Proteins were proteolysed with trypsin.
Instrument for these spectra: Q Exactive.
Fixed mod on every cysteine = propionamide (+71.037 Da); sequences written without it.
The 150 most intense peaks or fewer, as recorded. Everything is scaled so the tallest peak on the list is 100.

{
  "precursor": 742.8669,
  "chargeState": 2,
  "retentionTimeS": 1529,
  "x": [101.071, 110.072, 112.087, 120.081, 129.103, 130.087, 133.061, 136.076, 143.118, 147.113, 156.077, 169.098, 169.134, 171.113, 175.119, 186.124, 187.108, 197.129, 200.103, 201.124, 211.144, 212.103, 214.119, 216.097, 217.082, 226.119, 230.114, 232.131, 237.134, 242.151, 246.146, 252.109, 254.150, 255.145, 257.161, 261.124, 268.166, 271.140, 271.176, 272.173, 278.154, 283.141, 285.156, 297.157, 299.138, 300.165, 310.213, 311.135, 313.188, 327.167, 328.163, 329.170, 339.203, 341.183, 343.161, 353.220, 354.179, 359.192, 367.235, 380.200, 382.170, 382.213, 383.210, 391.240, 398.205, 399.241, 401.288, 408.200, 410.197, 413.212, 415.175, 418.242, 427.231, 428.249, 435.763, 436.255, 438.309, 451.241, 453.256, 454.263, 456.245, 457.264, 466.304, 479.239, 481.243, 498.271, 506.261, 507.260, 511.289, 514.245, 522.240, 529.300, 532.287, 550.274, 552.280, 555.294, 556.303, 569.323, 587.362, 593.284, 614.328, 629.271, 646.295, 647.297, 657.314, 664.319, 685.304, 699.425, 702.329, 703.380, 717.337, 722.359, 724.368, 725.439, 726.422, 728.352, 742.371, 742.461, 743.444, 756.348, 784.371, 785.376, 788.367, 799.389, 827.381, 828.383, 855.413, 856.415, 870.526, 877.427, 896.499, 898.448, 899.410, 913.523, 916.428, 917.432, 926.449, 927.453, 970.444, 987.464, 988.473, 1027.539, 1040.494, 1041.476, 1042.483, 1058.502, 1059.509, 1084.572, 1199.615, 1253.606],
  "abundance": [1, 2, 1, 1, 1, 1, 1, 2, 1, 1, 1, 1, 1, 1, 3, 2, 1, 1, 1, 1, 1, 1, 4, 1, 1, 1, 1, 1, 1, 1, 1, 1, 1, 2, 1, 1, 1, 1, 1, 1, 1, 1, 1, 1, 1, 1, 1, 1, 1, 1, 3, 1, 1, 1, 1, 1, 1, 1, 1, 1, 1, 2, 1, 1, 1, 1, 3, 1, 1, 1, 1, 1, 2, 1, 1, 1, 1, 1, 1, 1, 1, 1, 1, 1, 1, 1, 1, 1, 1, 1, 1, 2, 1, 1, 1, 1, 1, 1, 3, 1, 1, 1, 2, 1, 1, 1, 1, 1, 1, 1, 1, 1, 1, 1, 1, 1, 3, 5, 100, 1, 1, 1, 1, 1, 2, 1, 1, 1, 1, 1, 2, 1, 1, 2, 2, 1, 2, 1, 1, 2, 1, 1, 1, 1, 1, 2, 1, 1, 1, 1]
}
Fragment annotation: 214.119 = b3 | 328.163 = b4 | 1058.502 = y11 | 186.124 = a3 | 110.072 = Imm-H | 136.076 = Imm-Y | 427.231 = b5 | 916.428 = y9 | 646.295 = y5 | 987.464 = y10 | 133.061 = y1 | 311.135 = b4-NH3 | 1059.509 = y11 isotope | 285.156 = NVA internal | 1041.476 = y11-NH3 | 498.271 = b6 | 988.473 = y10 isotope | 271.140 = GVN internal | 899.410 = y9-NH3 | 970.444 = y10-NH3 | 917.432 = y9 isotope | 717.337 = y6 | 647.297 = y5 isotope | 232.131 = y2 | 481.243 = b6-NH3 | 629.271 = y5-NH3 | 552.280 = b7-NH3 | 514.245 = HNYV internal | 1253.606 = b14 | 313.188 = VNV internal | 415.175 = HNY internal | 788.367 = y7 | 200.103 = AAG internal | 1042.483 = y11-NH3 isotope | 242.151 = VAA internal | 329.170 = b4 isotope | 300.165 = a4
ID: GGVNVAAGAAAHNYVN
Match probability: 99%
Other possibilities: none close
Mods: none
Monoisotopic mass: 1483.7168 Da
Explained intensity: 17%
Bonds covered: 10 of 15
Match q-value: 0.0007
Precursor neutral mass: 1483.719 Da
Order not shown by the fragments: G1-V3, G8-A9, H12-Y14